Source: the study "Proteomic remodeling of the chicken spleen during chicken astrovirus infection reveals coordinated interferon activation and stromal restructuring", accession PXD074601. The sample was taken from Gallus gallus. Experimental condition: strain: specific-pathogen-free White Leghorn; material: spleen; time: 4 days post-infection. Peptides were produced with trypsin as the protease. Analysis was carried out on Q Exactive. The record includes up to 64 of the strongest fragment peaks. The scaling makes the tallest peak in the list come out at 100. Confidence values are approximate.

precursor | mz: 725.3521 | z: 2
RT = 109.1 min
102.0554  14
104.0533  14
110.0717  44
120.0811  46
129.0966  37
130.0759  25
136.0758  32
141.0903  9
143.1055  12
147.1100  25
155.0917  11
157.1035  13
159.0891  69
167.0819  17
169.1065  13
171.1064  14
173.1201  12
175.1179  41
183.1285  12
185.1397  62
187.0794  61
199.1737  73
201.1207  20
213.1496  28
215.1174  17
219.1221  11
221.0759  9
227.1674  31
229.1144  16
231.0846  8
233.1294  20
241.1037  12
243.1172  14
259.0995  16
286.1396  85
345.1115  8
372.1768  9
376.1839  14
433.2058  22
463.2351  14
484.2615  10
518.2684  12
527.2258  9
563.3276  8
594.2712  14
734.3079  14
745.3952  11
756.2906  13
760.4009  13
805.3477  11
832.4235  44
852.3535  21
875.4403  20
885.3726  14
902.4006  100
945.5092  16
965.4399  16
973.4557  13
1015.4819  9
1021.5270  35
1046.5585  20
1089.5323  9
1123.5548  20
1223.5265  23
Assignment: LIEEIEEMGGMAK [0.90]
PTMs: none
Elemental formula: C61H104N14O22S2
Theoretical neutral mass: 1448.6891 Da
Cleavages seen: 6 of 12
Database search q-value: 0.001
Protein: Methylmalonyl-CoA mutase, mitochondrial (MUT, A0A8V0Y0K4)
Residues: 505-517
Organism: Gallus gallus
Observed mass: 1448.690 Da
Order taken from the database: G9-A12
Explained peaks: 147.1100 = y1; 1223.5265 = y11; 852.3535 = y8; 201.1207 = y2-17; 965.4399 = y9; 102.0554 = imm. E; 104.0533 = imm. M; 463.2351 = y5; 594.2712 = y6